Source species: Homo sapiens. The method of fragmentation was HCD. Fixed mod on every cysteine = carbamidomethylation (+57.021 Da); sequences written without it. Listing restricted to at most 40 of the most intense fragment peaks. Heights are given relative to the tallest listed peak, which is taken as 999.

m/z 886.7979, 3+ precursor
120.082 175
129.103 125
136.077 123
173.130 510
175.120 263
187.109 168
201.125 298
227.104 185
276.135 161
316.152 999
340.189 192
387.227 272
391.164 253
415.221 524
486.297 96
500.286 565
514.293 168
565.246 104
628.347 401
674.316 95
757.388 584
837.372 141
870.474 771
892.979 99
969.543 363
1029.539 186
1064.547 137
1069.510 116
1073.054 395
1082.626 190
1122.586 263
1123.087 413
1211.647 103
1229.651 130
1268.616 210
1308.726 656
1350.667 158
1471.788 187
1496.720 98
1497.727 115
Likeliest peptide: SLDVVSGTDGQKYPELVLEQPLDR
P(correct): 99%
Molecular formula: C116H188N30O41 | Mass error: +6.4 ppm | Protein's organism: Homo sapiens | Order not shown by the fragments: S1-L2, G7-D9, G10-K12, P14-E15, P21-D23
Peak assignments: 175.120 [y1 +R]; 500.286 [y4 +PLD]; 628.347 [y5 +Q]; 757.388 [y6 +E]; 870.474 [y7 +L]; 969.543 [y8 +V]; 1082.626 [y9 +L]; 1308.726 [y11 +PE]; 1471.788 [y12 +Y]; 892.979 [y15++ +GQK]; 1029.539 [y18++ +GTD]; 1073.054 [y19++ +S]; 1122.586 [y20++ +V]; 201.125 [b2 +SL]; 316.152 [b3 +D]; 415.221 [b4 +V]; 514.293 [b5 +V]; 1350.667 [b13]; 1064.547 [y19-NH3++]; 173.130 [a2]; 387.227 [a4]; 486.297 [a5]; 187.109 [internal-VS]; 227.104 [internal-PE]; 340.189 [internal-PEL]; 136.077 [imm. Y]; 1123.087 [y20++ iso1]